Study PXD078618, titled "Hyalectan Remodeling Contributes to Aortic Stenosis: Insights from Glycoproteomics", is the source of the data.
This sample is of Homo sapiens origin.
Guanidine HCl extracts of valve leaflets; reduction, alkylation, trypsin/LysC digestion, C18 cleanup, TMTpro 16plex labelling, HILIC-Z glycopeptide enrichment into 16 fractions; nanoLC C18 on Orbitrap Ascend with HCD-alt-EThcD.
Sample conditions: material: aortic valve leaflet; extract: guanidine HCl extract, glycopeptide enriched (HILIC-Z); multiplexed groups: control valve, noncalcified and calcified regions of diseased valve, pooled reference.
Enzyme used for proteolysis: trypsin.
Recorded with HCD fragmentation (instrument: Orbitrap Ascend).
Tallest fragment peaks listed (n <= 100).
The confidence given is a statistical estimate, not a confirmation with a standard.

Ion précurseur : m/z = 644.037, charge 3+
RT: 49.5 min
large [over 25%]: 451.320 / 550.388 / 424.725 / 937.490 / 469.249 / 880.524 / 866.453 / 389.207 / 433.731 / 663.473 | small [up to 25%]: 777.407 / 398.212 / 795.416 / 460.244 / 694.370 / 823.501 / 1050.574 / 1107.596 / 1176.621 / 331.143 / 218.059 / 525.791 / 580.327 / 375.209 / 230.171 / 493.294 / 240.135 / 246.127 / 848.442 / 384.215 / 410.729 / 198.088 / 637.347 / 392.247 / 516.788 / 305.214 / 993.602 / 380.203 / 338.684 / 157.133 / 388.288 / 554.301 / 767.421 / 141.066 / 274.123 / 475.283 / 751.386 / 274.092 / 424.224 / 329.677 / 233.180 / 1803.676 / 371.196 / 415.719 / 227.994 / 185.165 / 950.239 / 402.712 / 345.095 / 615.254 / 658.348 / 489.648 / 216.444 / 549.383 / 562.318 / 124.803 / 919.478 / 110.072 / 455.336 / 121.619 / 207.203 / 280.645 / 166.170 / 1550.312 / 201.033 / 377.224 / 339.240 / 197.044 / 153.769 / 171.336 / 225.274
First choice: (tmtpro)-STSGGTAALGC(cam)LVK(tmtpro)
Certainty: very high
Modifications: a TMTpro tag on the N-terminus, carbamidomethylation on C11 and a TMTpro tag on K14 | Chemical formula: C70[13C]14H146N18[15N]4O26S | Intensity explained: 59% | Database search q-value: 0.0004 | Precursor neutral mass: 1929.089 Da
Peak assignments:
- internal GC(cam), 218.06
- internal C(cam)L-CO, 246.13
- internal C(cam)L, 274.12
- intact tag, 305.21
- internal LGC(cam), 331.14
- b1, 392.25
- y1, 451.32
- b2-H2O, 475.28
- b2, 493.29
- y2, 550.39
- b3-H2O, 562.32
- b3, 580.33
- b4, 637.35
- y3, 663.47
- b5, 694.37
- a6, 767.42
- b6-H2O, 777.41
- b6, 795.42
- y4, 823.50
- b7-H2O, 848.44
- b7, 866.45
- y5, 880.52
- b8-H2O, 919.48
- b8, 937.49
- y6, 993.60
- b9, 1050.57
- b10, 1107.60